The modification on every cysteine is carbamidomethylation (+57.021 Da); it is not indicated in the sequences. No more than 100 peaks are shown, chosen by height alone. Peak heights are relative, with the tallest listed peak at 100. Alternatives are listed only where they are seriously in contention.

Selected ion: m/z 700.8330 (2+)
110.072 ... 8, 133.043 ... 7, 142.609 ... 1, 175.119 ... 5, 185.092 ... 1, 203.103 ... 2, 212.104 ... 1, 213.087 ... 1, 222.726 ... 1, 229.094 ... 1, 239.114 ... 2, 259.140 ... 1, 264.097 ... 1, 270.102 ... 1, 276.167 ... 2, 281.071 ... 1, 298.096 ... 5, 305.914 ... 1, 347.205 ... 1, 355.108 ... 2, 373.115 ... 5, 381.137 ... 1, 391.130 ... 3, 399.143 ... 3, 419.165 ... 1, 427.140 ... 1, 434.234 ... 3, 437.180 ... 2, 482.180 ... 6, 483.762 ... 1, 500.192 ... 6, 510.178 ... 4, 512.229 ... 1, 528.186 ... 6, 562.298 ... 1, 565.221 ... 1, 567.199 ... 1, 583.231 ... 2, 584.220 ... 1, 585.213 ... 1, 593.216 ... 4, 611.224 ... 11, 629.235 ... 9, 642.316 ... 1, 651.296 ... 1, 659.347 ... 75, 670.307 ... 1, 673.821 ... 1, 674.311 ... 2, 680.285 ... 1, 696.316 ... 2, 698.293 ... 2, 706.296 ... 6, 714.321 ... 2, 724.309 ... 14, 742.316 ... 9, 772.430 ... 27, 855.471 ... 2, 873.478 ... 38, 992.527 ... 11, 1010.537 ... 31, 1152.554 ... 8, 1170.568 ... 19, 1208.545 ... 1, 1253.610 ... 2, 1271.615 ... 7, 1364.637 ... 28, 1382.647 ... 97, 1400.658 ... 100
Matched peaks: 175.119 y1 +R | 276.167 y2 +T | 347.205 y3 +A | 434.234 y4 +S | 562.298 y5 +Q | 659.347 y6 +P | 772.430 y7 +L | 873.478 y8 +T | 1010.537 y9 +H | 1170.568 y10 +C | 1271.615 y11 +T | 391.130 b3 +ETC | 528.186 b4 +H | 629.235 b5 +T | 742.316 b6 +L | 259.140 y2-17 | 642.316 y6-17 | 855.471 y8-18 | 992.527 y9-18 | 1152.554 y10-18 | 1253.610 y11-18 | 213.087 b2-18 | 373.115 b3-18 | 510.178 b4-18 | 611.224 b5-18 | 724.309 b6-18 | 1208.545 b11-18 | 203.103 a2 | 500.192 a4 | 714.321 a6 | 1400.658 prec | 239.114 HT internal | 270.102 CH-28 internal | 298.096 CH internal | 381.137 TCH-18 internal | 399.143 TCH internal | 512.229 CHTL internal | 110.072 imm. H | 133.043 imm. C(cam)
Top candidate: ETCHTLPQSATR (99%)
Modified residues: only the fixed ones; Formula: C56H93N19O21S; Calculated mass: 1399.6514 Da; Cleavages seen: 11 of 11; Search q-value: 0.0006; Residues whose order the peaks leave open: none

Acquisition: The analysed material came from Arabidopsis thaliana. Recorded for this sample: strain: Col-0; material: root; treatment: biotin 150 µM, 1 h; extract: streptavidin pull-down of biotinylated proteins. Proteolytic enzyme: trypsin. Run on Q Exactive HF. Processing: isotope clusters collapsed and converted to charge 1; other peaks left as measured.